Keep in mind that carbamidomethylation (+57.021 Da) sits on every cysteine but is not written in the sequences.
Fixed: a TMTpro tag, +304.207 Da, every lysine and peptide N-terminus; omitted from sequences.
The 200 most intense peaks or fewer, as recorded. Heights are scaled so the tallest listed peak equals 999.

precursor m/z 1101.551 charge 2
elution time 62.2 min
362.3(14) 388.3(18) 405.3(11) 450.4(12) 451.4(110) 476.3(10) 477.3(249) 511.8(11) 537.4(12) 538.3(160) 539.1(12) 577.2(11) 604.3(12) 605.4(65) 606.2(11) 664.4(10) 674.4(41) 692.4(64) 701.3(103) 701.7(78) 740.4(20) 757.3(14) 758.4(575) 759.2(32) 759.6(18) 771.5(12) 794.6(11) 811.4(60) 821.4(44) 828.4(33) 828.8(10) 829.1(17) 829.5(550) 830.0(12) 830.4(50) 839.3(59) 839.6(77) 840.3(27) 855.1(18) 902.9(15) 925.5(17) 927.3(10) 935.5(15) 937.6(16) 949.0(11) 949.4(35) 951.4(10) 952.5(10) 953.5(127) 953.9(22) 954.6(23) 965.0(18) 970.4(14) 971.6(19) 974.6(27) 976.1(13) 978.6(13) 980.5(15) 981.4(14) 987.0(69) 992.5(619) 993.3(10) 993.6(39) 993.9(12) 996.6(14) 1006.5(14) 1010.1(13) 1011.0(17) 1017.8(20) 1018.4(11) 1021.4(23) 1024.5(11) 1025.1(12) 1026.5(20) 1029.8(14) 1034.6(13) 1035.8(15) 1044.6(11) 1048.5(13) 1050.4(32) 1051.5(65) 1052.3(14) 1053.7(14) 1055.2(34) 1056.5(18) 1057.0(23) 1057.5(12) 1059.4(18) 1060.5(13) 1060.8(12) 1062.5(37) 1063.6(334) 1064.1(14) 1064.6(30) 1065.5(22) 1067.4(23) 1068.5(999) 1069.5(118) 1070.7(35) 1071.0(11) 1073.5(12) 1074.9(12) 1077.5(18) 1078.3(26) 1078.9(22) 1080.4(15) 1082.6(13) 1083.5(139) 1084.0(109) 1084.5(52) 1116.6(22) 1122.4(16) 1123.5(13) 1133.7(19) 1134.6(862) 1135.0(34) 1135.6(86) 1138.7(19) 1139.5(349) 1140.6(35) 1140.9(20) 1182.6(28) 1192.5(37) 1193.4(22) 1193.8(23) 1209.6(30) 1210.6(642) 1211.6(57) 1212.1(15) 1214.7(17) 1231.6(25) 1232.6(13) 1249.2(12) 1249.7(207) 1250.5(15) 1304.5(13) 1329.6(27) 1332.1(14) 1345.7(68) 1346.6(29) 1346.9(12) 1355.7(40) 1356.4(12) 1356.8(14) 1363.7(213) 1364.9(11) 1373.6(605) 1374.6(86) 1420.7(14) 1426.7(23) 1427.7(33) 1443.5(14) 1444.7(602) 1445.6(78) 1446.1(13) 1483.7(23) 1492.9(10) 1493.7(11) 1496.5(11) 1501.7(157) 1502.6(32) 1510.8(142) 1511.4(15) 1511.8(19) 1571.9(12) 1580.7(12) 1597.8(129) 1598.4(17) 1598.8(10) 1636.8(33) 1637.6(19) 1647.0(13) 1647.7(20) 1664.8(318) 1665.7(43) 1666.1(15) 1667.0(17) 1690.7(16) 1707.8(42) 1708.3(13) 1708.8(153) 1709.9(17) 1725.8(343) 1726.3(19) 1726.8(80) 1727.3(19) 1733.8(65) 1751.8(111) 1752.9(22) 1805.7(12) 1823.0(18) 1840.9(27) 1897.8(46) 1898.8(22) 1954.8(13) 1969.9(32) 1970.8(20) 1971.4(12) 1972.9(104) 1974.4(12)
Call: GDQSFNDAAYAGYSK
Match probability: 0.99
Modifications: only the fixed ones
Molecular formula: C85[13C]14H146N20[15N]4O32
Monoisotopic mass: 2201.0886 Da
Matched intensity: 76%
Cleavages seen: 14 of 14
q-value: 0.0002
Observed mass: 2201.087 Da
Interpreted peaks: 451.4 (y1) | 538.3 (y2) | 701.3 (y3) | 758.4 (y4) | 829.5 (y5) | 992.5 (y6) | 1063.6 (y7) | 1134.6 (y8) | 1249.7 (y9) | 1363.7 (y10) | 1510.8 (y11) | 1597.8 (y12) | 1725.8 (y13) | 1840.9 (y14) | 477.3 (b2) | 605.4 (b3) | 692.4 (b4) | 839.3 (b5) | 953.5 (b6) | 1068.5 (b7) | 1139.5 (b8) | 1210.6 (b9) | 1373.6 (b10) | 1444.7 (b11) | 1501.7 (b12) | 1664.8 (b13) | 1751.8 (b14) | 974.6 (y6-H2O) | 1116.6 (y8-H2O) | 1231.6 (y9-H2O) | 1707.8 (y13-H2O) | 1708.8 (y13-NH3) | 674.4 (b4-H2O) | 821.4 (b5-H2O) | 1051.5 (b7-NH3) | 1192.5 (b9-H2O) | 1355.7 (b10-H2O) | 1426.7 (b11-H2O) | 1427.7 (b11-NH3) | 1483.7 (b12-H2O) | 1647.7 (b13-NH3) | 1733.8 (b14-H2O) | 1182.6 (a9) | 1636.8 (a13) | 539.1 (y2 13C) | 606.2 (b3 13C) | 1052.3 (b7-NH3 13C) | 1069.5 (b7 13C) | 1140.6 (b8 13C) | 1193.4 (b9-H2O 13C) | 1211.6 (b9 13C) | 1250.5 (y9 13C) | 1364.9 (y10 13C) | 1374.6 (b10 13C) | 1445.6 (b11 13C) | 1502.6 (b12 13C) | 1665.7 (b13 13C) | 1709.9 (y13-NH3 13C) | 1752.9 (b14 13C)

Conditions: This sample is of Streptomyces formicae origin. Conditions of this sample: material: whole-cell biomass; medium: SFM agar; time: 5 days growth. Peptides were produced with trypsin as the protease. Fragmentation by CID; spectra measured on Orbitrap Eclipse. Expect fragment mass errors of up to 0.5 m/z.